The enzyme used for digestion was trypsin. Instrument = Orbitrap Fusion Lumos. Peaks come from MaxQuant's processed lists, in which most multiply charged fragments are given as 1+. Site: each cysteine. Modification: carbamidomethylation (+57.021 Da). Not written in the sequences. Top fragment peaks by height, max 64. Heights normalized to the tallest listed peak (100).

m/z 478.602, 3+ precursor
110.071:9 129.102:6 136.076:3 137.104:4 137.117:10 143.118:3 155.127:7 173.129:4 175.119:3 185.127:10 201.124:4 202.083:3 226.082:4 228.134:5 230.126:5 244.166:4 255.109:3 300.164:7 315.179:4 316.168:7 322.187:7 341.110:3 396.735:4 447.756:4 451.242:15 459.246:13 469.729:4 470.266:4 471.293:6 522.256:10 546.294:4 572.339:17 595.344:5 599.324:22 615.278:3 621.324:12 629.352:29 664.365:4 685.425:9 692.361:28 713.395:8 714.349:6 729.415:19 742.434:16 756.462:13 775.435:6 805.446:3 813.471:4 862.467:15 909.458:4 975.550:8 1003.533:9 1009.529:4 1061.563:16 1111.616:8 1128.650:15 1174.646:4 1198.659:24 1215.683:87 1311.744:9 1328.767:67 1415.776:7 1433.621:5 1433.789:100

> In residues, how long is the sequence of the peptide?
Residues: 12.

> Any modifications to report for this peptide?
Yes, this peptide carries a heavy SILAC label on R1 and a heavy SILAC label on R12.

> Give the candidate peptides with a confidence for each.
  R(+10.01)PEEVALGLHHR(+10.01) (prob. 99%)

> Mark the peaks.
immonium H 110.07, y1 185.13, y3^2+ 230.13, y5^2+ 315.18, y2 322.19, y3 459.25, b4 522.26, b5 621.32, y5 629.35, a6 664.37, b6 692.36, y6 742.43, b7 805.45, y7 813.47, b8 862.47, b9 975.55, p 1433.79

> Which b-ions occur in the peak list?
b4, b5, b6, b7, b8 and b9.